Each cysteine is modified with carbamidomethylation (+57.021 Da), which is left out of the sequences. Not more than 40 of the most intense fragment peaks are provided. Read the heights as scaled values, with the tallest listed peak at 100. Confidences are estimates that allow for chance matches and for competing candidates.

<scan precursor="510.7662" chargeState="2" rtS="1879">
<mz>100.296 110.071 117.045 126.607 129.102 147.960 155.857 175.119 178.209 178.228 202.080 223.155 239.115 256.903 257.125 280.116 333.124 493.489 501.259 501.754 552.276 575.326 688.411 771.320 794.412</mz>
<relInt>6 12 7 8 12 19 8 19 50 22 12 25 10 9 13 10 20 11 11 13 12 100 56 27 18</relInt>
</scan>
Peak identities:
mz,ion
175.119,y_1
202.080,b_3
333.124,b_4
501.754,precursor-H2O^2+
575.326,y_4
688.411,y_5
First choice: GGSMLGTK[GG]R [near certain, 99%]
Modifications: a diglycine remnant of ubiquitin on K8
Molecular formula: C40H73N15O14S
Precursor mass error: -0.4 ppm
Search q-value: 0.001
Protein: ATP-dependent 6-phosphofructokinase, liver type (PFKL, P17858)
Location: 462-470
Protein's organism: Homo sapiens
Measured neutral mass: 1019.518 Da

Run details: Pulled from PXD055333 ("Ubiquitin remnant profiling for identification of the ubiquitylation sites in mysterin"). The sample was prepared from Homo sapiens. The sample: strain: HEK293T; material: cells; genotype: mysterin RING finger and ATPase mutant (H4014N/K2426A/K2775A) overexpression; extract: K-ε-GG ubiquitin remnant peptide enrichment. Protein digestion was performed with trypsin. Fragment spectra were generated by HCD and measured on Orbitrap Fusion Lumos.